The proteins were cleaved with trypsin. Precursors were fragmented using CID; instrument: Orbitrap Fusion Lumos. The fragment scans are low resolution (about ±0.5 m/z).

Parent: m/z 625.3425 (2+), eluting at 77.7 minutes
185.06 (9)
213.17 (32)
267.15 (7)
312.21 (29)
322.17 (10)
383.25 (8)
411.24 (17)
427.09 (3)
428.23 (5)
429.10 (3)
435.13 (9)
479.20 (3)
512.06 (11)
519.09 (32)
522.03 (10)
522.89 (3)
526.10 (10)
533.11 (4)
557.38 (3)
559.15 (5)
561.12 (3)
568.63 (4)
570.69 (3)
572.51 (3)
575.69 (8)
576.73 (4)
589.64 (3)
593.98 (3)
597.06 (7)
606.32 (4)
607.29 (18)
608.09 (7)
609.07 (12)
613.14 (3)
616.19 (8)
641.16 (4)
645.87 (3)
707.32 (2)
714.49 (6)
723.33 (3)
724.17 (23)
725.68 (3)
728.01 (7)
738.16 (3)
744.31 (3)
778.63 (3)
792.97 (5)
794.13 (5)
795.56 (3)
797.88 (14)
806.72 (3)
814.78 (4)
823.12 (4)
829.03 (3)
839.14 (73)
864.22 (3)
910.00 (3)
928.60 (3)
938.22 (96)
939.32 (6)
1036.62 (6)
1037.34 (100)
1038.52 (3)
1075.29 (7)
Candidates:
- VLVVDDSSLFR	99%
Molecular formula: C56H92N14O18
Calculated monoisotopic mass: 1248.6714 Da
Precursor error: -0.8 ppm
Explained intensity: 71%
Cleavages seen: 9 of 10
Order not fixed by the main ion series: V1-L2
Ion assignments: y9 1037.34, y8 938.22, y7 839.14, b2 213.17, y9++ 519.09, b3 312.21, y6 724.17, b4 411.24, y5 609.07, y2 322.17, b5 526.10, y4 522.03, a2 185.06, y3 435.13, a4 383.25, b10 1075.29, y8 isotope 939.32, b6 641.16, y4 isotope 522.89, y9 isotope 1038.52